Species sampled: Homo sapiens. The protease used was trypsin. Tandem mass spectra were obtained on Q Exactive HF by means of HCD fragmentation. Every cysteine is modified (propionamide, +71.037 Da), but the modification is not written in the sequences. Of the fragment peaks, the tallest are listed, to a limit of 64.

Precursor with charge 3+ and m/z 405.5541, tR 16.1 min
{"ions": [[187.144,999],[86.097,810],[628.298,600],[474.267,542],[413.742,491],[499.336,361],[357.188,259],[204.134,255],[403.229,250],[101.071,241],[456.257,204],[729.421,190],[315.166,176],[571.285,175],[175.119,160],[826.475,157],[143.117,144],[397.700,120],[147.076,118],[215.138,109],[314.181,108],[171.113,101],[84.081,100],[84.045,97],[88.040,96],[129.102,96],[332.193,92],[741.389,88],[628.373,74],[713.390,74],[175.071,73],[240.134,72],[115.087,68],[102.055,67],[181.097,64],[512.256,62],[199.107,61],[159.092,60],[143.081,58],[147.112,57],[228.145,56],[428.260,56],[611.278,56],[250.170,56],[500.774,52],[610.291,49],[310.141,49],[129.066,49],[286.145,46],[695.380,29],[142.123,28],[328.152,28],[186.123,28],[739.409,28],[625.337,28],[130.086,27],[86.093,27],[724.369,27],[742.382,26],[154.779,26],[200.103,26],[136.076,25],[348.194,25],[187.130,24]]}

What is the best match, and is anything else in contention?
RAEVN(deam)GLAAQGK, confident

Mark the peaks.
m/z 84.045: imm(E-H2O)
m/z 84.081: imm(K-NH3)
m/z 86.097: imm(L/I)
m/z 101.071: imm(Q)
m/z 102.055: imm(E)
m/z 115.087: internal AA-CO
m/z 129.102: y1-H2O
m/z 130.086: y1-NH3
m/z 143.081: internal AA
m/z 143.117: internal GL-CO
m/z 147.112: y1
m/z 171.113: internal GL
m/z 186.123: y2-H2O
m/z 200.103: internal AQ
m/z 204.134: y2
m/z 228.145: b2
m/z 286.145: b5 2+
m/z 314.181: y3-H2O
m/z 315.166: y3-NH3
m/z 332.193: y3
m/z 357.188: b3
m/z 403.229: y4
m/z 428.260: a4
m/z 456.257: b4
m/z 474.267: y5
m/z 571.285: b5
m/z 610.291: b6-H2O
m/z 611.278: b6-NH3
m/z 713.390: a7
m/z 724.369: b7-NH3
m/z 741.389: b7

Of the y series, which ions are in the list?
y1, y2, y3, y4 and y5.

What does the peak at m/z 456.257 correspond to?
The signal at m/z 456.257 is annotated b4: the first 4 residues (RAEV), charge 1+.

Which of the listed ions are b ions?
b2, b3, b4, b5 and b7.

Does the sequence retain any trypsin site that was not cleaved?
1 missed: after R1.